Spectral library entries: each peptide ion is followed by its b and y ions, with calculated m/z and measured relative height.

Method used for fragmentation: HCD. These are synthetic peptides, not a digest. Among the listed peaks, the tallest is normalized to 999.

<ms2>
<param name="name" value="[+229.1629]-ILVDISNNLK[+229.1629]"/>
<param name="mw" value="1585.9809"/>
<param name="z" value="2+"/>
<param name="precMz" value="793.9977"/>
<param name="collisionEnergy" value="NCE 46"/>
<Mz>343.2543 376.2757 456.3383 489.3598 555.4067 603.4027 670.4337 717.4457 783.5178 804.4777 870.5498 917.5618 984.5927 1032.5887 1098.6356 1244.7412</Mz>
<ab>999 360 639 140 180 90 769 50 70 80 50 40 30 30 20 10</ab>
<ann>"b1" "y1" "b2" "y2" "b3" "y3" "b4" "y4" "b5" "y5" "b6" "y6" "b7" "y7" "b8" "y9"</ann>
</ms2>

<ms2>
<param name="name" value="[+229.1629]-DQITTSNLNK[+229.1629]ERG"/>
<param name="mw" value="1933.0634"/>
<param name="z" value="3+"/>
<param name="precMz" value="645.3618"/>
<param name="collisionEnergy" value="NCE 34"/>
<Mz>232.1404 345.1971 473.2557 573.8251 586.3398 624.3489 674.8727 687.3875 731.4148 787.4511 788.4351 795.4441 832.4838 851.9724 875.4672 989.5101 1102.5941 1146.6428 1247.6906 1348.7382</Mz>
<ab>660 999 898 169 643 271 423 356 288 356 186 965 186 322 152 305 102 186 119 220</ab>
<ann>"y2" "b1" "b2" "y8 2+" "b3" "y9 2+" "y10 2+" "b4" "y11 2+" "b10 2+" "b5" "y12 2+" "y5" "b11 2+" "b6" "b7" "b8" "y8" "y9" "y10"</ann>
</ms2>

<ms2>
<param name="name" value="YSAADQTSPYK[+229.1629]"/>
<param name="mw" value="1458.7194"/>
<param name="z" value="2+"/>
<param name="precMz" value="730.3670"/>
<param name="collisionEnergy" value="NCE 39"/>
<Mz>251.1026 322.1397 376.2757 393.1768 508.2038 539.3391 636.3918 723.4238 824.4716 952.5301 1067.5570 1138.5941</Mz>
<ab>120 70 440 40 40 150 999 490 250 60 60 20</ab>
<ann>"b2" "b3" "y1" "b4" "b5" "y2" "y3" "y4" "y5" "y6" "y7" "y8"</ann>
</ms2>

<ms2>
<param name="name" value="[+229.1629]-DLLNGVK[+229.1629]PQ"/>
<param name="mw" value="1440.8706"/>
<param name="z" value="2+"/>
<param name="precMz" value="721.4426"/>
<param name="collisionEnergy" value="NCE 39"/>
<Mz>147.0764 244.1292 345.1971 458.2812 571.3653 599.8817 601.3871 648.4080 685.4082 700.4555 742.4297 757.4769 841.4981 871.5199 984.6039 1097.6880 1198.7560</Mz>
<ab>120 390 999 450 240 350 140 20 170 20 270 70 190 60 30 20 10</ab>
<ann>"y1" "y2" "b1" "b2" "b3" "b7 2+" "y3" "b8 2+" "b4" "y4" "b5" "y5" "b6" "y6" "y7" "y8" "b7"</ann>
</ms2>

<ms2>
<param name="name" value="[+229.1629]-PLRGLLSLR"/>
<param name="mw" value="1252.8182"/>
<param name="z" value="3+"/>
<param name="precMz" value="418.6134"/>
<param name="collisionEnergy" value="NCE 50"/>
<Mz>175.1190 288.2030 298.7077 327.2230 375.2350 383.7605 440.3070 488.3191 596.4081 601.4032 653.4296 658.4246 766.5137</Mz>
<ab>999 100 150 200 210 80 270 160 20 50 20 140 50</ab>
<ann>"y1" "y2" "b3 2+" "b1" "y3" "b5 2+" "b2" "y4" "b3" "y5" "b4" "y6" "b5"</ann>
</ms2>